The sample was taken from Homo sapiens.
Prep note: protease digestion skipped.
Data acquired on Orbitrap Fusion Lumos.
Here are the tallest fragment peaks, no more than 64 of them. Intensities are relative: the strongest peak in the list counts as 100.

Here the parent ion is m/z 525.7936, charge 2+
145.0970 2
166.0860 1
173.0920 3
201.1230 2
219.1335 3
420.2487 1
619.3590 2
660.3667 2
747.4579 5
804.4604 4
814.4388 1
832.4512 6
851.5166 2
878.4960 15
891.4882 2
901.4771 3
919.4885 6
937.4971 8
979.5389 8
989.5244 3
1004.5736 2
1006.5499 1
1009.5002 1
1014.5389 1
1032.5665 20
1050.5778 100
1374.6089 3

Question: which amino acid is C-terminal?
Leucine or isoleucine, symbol L/I.

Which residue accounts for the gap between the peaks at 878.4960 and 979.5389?
The gap is 101.0429, which matches threonine (T), residue mass 101.0477.

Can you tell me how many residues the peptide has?
9 residues.

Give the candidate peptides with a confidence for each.
ATMKRMLSL (99%)

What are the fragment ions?
1050.5778 is parent, 878.4960 is y7, 979.5389 is y8, 832.4512 is b7, 919.4885 is b8, 747.4579 is y6, 804.4604 is a7, 219.1335 is y2, 173.0920 is b2, 901.4771 is b8-H2O, 619.3590 is y5, 201.1230 is y2-H2O, 145.0970 is a2, 891.4882 is a8, 814.4388 is b7-H2O

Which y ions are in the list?
y2, y5, y6, y7 and y8.

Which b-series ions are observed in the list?
b2, b7 and b8.

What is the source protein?
rRNA-processing protein FCF1 homolog (FCF1, Q9Y324), residues 11 to 19.